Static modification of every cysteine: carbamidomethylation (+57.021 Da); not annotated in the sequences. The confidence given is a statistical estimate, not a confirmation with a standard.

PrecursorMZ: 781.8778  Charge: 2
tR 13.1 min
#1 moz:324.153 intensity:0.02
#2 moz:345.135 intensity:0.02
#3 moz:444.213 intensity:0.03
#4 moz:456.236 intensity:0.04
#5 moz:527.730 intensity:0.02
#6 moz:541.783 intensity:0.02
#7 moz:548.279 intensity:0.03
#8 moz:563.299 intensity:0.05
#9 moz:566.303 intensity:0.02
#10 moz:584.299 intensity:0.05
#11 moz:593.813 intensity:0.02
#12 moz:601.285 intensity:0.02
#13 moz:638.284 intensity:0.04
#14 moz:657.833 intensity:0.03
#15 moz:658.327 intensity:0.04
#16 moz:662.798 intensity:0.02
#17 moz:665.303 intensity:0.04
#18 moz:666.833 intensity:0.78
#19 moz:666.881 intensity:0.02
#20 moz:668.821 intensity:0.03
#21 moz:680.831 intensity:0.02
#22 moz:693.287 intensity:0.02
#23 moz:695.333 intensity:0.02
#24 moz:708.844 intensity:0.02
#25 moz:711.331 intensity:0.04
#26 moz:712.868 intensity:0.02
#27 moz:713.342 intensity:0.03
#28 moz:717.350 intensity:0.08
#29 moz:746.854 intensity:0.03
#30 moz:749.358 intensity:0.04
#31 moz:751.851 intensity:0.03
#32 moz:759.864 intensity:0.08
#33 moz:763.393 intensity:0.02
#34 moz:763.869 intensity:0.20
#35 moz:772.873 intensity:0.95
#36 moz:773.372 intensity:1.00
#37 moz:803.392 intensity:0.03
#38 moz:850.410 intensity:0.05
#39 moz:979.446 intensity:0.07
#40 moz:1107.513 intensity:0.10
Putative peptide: ETPKQETADDLTSK (almost certain, 99%)
Molecular formula: C64H107N17O28
Explained intensity: 81%
Bond coverage: 8 of 13
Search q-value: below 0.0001
Residues the ladder does not order: P3-K4, A8-D9, D10-T12, S13-K14
Assignments: 563.299 y(5), 749.358 y(7) +AD, 850.410 y(8) +T, 979.446 y(9) +E, 1107.513 y(10) +Q, 666.833 y(12)^2+ +PK, 717.350 y(13)^2+ +T, 456.236 b(4), 584.299 b(5) +Q, 713.342 b(6) +E, 665.303 b(12)^2+, 657.833 y(12)-H2O^2+, 658.327 y(12)-NH3^2+, 708.844 y(13)-NH3^2+, 695.333 b(6)-H2O, 772.873 precursor-H2O^2+, 773.372 precursor-NH3^2+

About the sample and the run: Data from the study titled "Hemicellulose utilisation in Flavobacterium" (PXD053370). organism=Flavobacterium sp. F52. The digesting enzyme was trypsin. Run on Orbitrap Fusion.